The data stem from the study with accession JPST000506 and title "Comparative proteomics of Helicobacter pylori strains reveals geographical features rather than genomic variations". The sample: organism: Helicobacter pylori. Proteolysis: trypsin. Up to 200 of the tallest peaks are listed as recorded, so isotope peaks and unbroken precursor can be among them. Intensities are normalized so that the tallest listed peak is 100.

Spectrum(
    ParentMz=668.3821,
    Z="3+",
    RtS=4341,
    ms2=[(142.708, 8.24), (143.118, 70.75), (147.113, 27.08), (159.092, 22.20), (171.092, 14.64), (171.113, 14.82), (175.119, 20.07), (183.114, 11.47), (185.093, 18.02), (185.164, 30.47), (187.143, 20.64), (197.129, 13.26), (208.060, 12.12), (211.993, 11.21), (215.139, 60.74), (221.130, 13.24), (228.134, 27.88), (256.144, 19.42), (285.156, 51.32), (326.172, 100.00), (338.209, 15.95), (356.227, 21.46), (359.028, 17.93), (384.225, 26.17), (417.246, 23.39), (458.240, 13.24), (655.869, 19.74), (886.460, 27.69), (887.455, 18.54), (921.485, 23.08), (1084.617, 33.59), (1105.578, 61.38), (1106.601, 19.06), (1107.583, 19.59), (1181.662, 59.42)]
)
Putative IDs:
1. [Carbamidomethyl]-IGGVPLDLPPNWLEGLKK	0.40
Assigned peaks: 143.118 [a1], 147.113 [y1], 159.092 [imm. W], 171.113 [b1], 228.134 [b2], 285.156 [b3], 326.172 [internal-PLD], 356.227 [a4], 384.225 [b4], 1084.617 [y9], 1181.662 [y10]